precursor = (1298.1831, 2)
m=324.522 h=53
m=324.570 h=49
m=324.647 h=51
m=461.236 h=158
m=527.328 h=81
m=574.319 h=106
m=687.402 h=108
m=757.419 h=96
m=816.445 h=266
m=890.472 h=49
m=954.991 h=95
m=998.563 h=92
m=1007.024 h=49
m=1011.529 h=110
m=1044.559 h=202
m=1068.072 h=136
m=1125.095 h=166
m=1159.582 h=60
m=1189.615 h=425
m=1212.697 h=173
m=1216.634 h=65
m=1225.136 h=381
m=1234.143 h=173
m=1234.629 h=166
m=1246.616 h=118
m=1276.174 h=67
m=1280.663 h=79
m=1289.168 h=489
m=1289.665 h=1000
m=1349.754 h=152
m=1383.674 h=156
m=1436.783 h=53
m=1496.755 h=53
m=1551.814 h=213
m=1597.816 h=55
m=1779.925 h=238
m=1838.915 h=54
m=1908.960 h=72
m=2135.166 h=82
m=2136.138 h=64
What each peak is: 461.236 is y4, 527.328 is b4, 574.319 is y5, 687.402 is y6, 757.419 is b6, 816.445 is y7, 890.472 is b15^2, 954.991 is b16^2, 998.563 is b8, 1011.529 is b17^2, 1044.559 is y9, 1068.072 is b18^2, 1125.095 is b19^2, 1159.582 is y10, 1189.615 is b20^2, 1212.697 is b10, 1216.634 is b21-NH3^2, 1225.136 is b21^2, 1246.616 is y11, 1289.168 is p-H2O^2, 1289.665 is p-NH3^2, 1349.754 is b11, 1383.674 is y12, 1436.783 is b12, 1496.755 is y13, 1551.814 is b13, 1597.816 is y14, 1779.925 is b15, 1908.960 is b16
Top candidate: RKLETELQTLHSDLDELLNEAK
Confidence in the match: 99%
Could also be: nothing close
Mods: none | Elemental formula: C111H187N31O40 | Precursor error: -1.4 ppm | Bonds covered: 15 of 21 | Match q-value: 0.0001 | From protein: Myosin heavy chain, muscle (PSYICH_LOCUS1747, A0A9P0CBR1) | Position in protein: 1725-1746 | Observed mass: 2594.352 Da | Order not fixed by the main ion series: R1-E4, T5-E6, L7-Q8, L14-D15

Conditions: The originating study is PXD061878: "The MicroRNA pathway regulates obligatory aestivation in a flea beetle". Material from Psylliodes chrysocephalus was analysed. enzyme=trypsin. Fragment spectra were generated by HCD and measured on Q Exactive.